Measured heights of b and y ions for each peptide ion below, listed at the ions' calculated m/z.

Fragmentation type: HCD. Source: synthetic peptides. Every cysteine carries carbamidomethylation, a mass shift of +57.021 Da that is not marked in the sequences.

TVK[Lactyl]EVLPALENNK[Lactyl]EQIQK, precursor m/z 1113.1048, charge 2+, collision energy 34
147.113 94 y1
201.123 49 b2
275.171 40 y2
388.255 54 y3
401.239 378 b3
530.282 462 b4
629.350 235 b5
645.357 101 y5
845.473 59 y6
959.516 60 y7
1073.559 128 y8
1202.601 103 y9
1315.685 111 y10
1386.722 66 y11
1483.775 999 y12
1596.859 199 y13

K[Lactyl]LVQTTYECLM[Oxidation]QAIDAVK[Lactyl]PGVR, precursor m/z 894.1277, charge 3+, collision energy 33
175.119 679 y1
314.207 384 b2
413.276 348 b3
428.262 999 y4
628.378 574 y5
642.382 142 b5
727.446 346 y6
798.483 452 y7
906.493 216 b7
913.510 898 y8
1026.594 701 y9
1035.536 173 b8
1097.631 304 y10
1225.690 145 y11

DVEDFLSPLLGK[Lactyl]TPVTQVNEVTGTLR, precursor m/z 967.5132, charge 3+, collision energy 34
175.119 125 y1
215.103 253 b2
288.203 69 y2
344.145 123 b3
389.251 20 y3
446.272 138 y4
459.172 262 b4
547.320 234 y5
606.241 177 b5
646.388 194 y6
707.388 96 y13^2
719.325 81 b6
757.912 32 y14^2
775.431 109 y7
806.357 110 b7
889.474 551 y8
988.542 370 y9
1006.533 19 b18^2
1016.494 15 b9
1048.092 26 y19^2
1116.601 246 y10
1129.578 20 b10
1186.599 22 b11
1217.648 552 y11
1316.717 88 y12
1413.770 999 y13
1514.817 230 y14
1714.933 33 y15
1771.955 105 y16

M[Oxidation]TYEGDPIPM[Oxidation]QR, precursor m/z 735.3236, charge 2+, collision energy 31
175.119 882 y1
249.090 879 b2
412.154 275 b3
541.196 147 b4
547.266 999 y4
598.218 39 b5
660.350 38 y5
713.245 182 b6
757.403 941 y6
872.429 235 y7
923.382 66 b8
929.451 167 y8
1058.494 16 y9
1221.557 88 y10
1295.528 22 b11

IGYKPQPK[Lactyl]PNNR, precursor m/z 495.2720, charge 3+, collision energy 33
171.113 52 b2
175.119 102 y1
250.632 51 y4^2
289.162 96 y2
334.176 21 b3
350.690 6 y5^2
399.217 121 y6^2
403.205 36 y3
462.271 37 b4
500.258 999 y4
511.773 125 y8^2
559.324 17 b5
575.820 101 y9^2
657.352 19 y10^2
685.862 165 y11^2
687.382 65 b6
700.374 57 y5
784.435 34 b7
797.426 494 y6
925.485 33 y7
1022.538 597 y8

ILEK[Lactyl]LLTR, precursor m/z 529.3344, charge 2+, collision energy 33
175.119 175 y1
227.175 179 b2
276.167 120 y2
351.729 20 y5^2
356.218 19 b3
389.251 161 y3
416.250 15 y6^2
472.792 51 y7^2
502.335 244 y4
556.334 34 b4
702.451 369 y5
831.493 999 y6
944.578 384 y7

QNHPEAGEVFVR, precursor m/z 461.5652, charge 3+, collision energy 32
175.119 999 y1
211.132 104 y3^2
239.114 43 b4^2
243.109 63 b2
260.666 10 y4^2
274.187 287 y2
303.635 52 b5^2
339.154 286 b6^2
380.168 170 b3
421.256 771 y3
432.186 42 b8^2
453.738 59 y8^2
481.720 4 b9^2
502.264 64 y9^2
520.324 556 y4
627.815 22 y11^2
649.367 109 y5
677.300 55 b6
706.388 271 y6
734.322 47 b7
777.425 167 y7
863.364 173 b8
906.468 119 y8
962.433 36 b9
1003.521 85 y9
1140.580 5 y10

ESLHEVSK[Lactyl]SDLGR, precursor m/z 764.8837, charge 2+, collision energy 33
175.119 386 y1
217.082 107 b2
232.140 55 y2
345.224 477 y3
348.172 42 b6^2
374.203 57 y6^2
460.251 50 y4
467.225 241 b4
547.283 148 y5
596.267 256 b5
600.304 600 y10^2
649.317 23 b11^2
656.846 64 y11^2
695.336 105 b6
747.400 401 y6
782.368 16 b7
834.432 703 y7
933.500 816 y8
982.484 25 b8
1062.543 999 y9
1184.543 47 b10
1199.601 288 y10
1312.686 32 y11